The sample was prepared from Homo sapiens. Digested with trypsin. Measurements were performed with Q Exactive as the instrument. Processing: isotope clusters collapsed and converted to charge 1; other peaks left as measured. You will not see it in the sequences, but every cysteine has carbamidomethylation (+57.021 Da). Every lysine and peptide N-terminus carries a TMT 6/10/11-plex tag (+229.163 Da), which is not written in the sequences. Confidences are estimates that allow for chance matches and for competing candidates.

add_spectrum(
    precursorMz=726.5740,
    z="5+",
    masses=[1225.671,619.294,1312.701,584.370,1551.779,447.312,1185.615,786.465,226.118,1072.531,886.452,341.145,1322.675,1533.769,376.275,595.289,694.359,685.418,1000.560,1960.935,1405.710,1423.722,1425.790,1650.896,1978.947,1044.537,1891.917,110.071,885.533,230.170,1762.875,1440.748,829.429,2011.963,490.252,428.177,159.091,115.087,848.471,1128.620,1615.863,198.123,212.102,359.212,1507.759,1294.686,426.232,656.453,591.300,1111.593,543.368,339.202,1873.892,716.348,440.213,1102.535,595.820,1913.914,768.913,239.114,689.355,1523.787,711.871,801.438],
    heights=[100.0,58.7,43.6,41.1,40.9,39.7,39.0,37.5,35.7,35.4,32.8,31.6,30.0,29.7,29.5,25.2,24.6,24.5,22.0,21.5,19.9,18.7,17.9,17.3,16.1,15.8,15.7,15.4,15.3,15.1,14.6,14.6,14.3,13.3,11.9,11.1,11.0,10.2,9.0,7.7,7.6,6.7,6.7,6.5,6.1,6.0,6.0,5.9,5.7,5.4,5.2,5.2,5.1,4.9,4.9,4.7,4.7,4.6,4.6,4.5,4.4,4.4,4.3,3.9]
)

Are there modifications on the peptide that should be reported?
None.

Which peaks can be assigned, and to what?
376.275 y1+ +K, 447.312 y2+ +A, 584.370 y3+ +H, 685.418 y4+ +T, 786.465 y5+ +T, 885.533 y6+ +V, 1000.560 y7+ +D, 1128.620 y8+ +Q, 1225.671 y9+ +P, 1312.701 y10+ +S, 1425.790 y11+ +L, 1650.896 y13+ +PQ, 359.212 b1+ +E, 490.252 b2+ +M, 619.294 b3+ +E, 716.348 b4+ +P, 829.429 b5+ +L, 886.452 b6+ +G, 1072.531 b7+ +W, 1185.615 b8+ +I, 1322.675 b9+ +H, 1423.722 b10+ +T, 1551.779 b11+ +Q, 1762.875 b13+ +PN, 1891.917 b14+ +E, 1978.947 b15+ +S, 1102.535 b17++ +PQ, 1111.593 y8-NH3+, 1294.686 y10-H2O+, 768.913 y12-NH3++, 1405.710 b10-H2O+, 1533.769 b11-H2O+, 1873.892 b14-H2O+, 1960.935 b15-H2O+, 591.300 a3+, 801.438 a5+, 1044.537 a7+, 1523.787 a11+, 198.123 internal QP-CO, 212.102 internal PN, 226.118 internal QP, 239.114 internal HT, 339.202 internal PQL, 341.145 internal PNE, 426.232 internal SPQL, 428.177 internal PNES, 440.213 internal PQDV, 110.071 H immonium, 159.091 W immonium, 230.170 cleaved tag

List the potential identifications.
EMEPLGWIHTQPNESPQLSPQDVTTHAK (99%)